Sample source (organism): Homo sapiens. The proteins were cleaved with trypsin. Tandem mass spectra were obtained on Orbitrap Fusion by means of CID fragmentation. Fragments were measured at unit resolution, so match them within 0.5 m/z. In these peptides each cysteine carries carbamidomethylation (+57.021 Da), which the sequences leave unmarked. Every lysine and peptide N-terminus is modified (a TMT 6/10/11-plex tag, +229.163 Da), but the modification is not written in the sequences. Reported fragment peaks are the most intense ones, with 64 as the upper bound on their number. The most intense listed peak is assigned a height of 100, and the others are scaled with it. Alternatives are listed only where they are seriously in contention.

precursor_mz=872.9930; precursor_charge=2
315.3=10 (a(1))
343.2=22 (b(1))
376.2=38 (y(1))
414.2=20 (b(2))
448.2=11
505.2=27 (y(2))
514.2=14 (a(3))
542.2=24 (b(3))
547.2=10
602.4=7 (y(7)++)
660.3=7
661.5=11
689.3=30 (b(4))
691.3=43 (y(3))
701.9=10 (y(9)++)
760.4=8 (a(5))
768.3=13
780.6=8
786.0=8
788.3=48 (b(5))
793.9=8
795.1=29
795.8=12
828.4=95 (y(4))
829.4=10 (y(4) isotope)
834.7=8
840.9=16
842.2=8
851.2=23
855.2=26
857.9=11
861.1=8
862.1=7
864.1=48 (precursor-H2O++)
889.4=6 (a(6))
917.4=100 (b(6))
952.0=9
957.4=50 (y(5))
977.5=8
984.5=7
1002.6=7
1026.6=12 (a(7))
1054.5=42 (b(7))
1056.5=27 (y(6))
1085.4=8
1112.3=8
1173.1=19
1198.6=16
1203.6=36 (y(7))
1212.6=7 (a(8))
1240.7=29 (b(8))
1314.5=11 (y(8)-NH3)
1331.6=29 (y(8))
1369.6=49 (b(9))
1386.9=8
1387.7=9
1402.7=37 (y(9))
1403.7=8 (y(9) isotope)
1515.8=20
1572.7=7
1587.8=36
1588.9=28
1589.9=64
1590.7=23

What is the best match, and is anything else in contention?
LAQFVEHWEK
ID confidence: confident
Lower-ranked matches: nothing close

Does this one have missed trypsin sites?
None were missed.